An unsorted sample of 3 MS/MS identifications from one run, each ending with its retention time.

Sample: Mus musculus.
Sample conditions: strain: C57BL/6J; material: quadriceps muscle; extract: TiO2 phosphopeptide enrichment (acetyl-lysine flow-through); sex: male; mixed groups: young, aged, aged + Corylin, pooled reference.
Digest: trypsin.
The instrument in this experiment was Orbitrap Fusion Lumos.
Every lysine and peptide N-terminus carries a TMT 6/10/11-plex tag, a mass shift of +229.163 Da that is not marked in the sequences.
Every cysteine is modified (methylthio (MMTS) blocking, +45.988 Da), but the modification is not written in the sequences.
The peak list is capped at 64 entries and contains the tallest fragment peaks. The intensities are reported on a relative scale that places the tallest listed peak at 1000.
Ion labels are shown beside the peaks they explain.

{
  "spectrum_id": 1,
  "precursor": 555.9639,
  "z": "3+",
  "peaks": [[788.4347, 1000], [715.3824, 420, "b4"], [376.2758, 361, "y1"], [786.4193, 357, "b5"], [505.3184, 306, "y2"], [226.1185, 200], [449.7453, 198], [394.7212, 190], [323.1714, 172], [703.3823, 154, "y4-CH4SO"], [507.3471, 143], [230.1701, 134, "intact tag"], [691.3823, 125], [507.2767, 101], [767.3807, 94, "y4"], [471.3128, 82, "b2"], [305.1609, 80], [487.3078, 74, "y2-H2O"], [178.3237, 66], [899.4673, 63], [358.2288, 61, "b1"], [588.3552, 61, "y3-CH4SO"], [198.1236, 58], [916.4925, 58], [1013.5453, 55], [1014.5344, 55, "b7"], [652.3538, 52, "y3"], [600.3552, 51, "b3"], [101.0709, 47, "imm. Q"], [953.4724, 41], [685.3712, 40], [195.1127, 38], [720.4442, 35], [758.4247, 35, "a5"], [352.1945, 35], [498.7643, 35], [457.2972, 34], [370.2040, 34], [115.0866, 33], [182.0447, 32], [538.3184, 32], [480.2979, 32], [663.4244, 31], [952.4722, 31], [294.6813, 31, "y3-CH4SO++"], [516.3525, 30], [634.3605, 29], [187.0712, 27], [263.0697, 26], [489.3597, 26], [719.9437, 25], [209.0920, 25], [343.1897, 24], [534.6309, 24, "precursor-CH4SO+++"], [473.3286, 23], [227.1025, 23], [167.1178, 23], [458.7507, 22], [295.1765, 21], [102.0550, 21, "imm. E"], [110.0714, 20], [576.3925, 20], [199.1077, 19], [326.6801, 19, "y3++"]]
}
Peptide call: QIQ[Deamidated]DAIDM[Oxidation]EK
Est. probability: 0.99
Retention time: 47.8 min

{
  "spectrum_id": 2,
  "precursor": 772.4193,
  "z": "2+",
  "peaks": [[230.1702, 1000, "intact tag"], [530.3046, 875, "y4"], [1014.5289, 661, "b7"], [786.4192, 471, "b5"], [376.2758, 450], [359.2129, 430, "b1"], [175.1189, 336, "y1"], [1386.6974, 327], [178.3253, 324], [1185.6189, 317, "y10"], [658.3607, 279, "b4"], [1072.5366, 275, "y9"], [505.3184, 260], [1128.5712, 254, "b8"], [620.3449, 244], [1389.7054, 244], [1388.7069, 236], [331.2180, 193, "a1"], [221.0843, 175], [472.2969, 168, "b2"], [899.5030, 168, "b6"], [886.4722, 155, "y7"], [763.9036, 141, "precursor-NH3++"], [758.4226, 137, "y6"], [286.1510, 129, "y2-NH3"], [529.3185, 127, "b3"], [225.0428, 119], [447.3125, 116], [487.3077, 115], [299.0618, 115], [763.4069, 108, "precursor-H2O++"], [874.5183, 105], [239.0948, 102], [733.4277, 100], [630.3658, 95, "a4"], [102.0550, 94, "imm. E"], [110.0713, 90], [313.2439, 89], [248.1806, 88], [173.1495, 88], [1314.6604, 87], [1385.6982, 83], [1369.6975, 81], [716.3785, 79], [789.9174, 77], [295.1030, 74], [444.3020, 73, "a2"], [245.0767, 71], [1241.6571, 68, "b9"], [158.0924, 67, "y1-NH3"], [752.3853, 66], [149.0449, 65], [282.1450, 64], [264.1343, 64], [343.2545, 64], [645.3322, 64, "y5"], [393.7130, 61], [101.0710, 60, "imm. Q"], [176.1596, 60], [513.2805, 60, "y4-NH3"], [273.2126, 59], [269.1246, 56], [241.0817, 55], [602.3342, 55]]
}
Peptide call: ELGEQIDNLQR
Est. probability: 0.99
Retention time: 47.0 min

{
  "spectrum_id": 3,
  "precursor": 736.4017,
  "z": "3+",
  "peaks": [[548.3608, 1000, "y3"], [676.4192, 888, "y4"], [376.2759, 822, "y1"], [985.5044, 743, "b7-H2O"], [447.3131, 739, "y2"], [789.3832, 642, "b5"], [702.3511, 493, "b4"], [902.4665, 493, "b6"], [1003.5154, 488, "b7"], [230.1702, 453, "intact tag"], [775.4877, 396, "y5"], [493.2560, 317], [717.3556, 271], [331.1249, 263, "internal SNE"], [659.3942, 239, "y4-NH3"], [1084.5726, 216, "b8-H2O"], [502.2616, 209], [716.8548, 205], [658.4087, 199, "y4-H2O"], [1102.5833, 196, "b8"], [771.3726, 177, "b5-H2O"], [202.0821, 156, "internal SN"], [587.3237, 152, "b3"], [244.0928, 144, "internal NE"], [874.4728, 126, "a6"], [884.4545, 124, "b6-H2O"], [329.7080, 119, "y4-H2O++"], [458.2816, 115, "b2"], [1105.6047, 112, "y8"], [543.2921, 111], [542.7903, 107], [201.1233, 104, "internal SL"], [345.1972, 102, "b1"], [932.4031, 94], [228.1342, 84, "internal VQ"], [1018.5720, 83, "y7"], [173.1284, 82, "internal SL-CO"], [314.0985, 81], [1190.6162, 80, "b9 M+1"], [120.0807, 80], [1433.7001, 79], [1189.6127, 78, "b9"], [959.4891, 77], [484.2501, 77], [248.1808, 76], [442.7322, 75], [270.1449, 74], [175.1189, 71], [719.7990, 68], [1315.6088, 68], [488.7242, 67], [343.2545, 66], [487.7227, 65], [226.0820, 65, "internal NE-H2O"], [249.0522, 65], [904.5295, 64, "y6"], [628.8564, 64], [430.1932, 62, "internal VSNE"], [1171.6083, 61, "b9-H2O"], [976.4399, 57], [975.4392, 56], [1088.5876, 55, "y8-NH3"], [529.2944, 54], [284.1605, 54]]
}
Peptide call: DIQ[Deamidated]DSLTVSNEVQTAK
Est. probability: 0.99
Retention time: 55.5 min